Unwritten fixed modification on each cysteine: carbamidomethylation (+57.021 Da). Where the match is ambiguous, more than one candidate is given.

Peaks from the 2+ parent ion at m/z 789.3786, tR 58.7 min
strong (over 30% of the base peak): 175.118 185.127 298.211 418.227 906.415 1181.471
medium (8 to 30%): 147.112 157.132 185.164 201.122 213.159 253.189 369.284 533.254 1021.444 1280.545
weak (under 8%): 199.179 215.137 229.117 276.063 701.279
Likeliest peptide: LALVCDPFEDAAEK
Confidence: very strong
PTMs: only the fixed ones; Molecular formula: C69H108N16O24S; Precursor error: -1.1 ppm; Intensity explained: 84%; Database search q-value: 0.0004
Identified fragments: {"147.112": "y1 +K", "418.227": "y4 +AAE", "533.254": "y5 +D", "906.415": "y8 +PFE", "1021.444": "y9 +D", "1181.471": "y10 +C", "1280.545": "y11 +V", "185.127": "b2 +LA", "298.211": "b3 +L", "157.132": "a2", "185.164": "int(LV-CO)", "213.159": "int(LV)", "276.063": "int(CD)"}

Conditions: Experimental condition: organism: Homo sapiens; material: dental calculus (ancient). enzyme=trypsin. Instrument: Q Exactive HF.